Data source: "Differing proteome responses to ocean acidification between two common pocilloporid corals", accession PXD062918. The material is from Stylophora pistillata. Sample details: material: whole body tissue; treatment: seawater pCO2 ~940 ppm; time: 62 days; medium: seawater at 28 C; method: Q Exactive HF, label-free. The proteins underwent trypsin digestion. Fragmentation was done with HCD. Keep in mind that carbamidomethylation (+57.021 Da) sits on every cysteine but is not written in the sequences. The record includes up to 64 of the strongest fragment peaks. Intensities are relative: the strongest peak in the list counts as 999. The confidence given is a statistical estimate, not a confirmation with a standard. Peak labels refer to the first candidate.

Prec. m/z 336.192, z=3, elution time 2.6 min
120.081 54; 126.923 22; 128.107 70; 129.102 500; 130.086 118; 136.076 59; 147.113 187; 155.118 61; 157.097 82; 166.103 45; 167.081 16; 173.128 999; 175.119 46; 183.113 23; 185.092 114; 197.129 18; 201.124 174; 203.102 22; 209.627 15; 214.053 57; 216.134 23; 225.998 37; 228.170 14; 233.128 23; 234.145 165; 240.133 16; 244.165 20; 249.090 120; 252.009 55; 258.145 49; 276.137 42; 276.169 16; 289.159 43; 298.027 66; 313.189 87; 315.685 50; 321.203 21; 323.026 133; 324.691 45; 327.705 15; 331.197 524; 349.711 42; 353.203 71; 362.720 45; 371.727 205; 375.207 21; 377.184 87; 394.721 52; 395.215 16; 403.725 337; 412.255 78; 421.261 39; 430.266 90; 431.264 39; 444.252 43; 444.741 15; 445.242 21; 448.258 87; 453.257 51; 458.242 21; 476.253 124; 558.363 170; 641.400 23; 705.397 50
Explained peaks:
- 147.113: y1
- 234.145: y2
- 331.197: y3
- 166.103: y3^2
- 430.266: y4
- 558.363: y5
- 705.397: y6
- 353.203: y6^2
- 403.725: y7^2
- 453.257: y8^2
- 201.124: b2
- 129.102: y1-H2O
- 130.086: y1-NH3
- 216.134: y2-H2O
- 313.189: y3-H2O
- 157.097: y3-H2O^2
- 412.255: y4-H2O
- 641.400: y6-CH4SO
- 321.203: y6-CH4SO^2
- 371.727: y7-CH4SO^2
- 394.721: y7-H2O^2
- 395.215: y7-NH3^2
- 421.261: y8-CH4SO^2
- 444.252: y8-H2O^2
- 183.113: b2-H2O
- 173.128: a2
- 167.081: internal-PS-H2O
- 185.092: internal-PS
- 197.129: internal-VP
- 228.170: internal-KV
- 249.090: internal-TM(ox)
- 276.137: internal-M(ox)K
- 375.207: internal-M(ox)KV
- 377.184: internal-TM(ox)K
- 476.253: internal-VTM(ox)K
Shortlist:
  TVTM(ox)KVPSK (confidence 99%)
Modifications: oxidation on M4 | Chemical formula: C43H79N11O14S | Calculated monoisotopic mass: 1005.5529 Da | Intensity explained: 79% | Protein's organism: Stylophora pistillata | Residues whose order the peaks leave open: none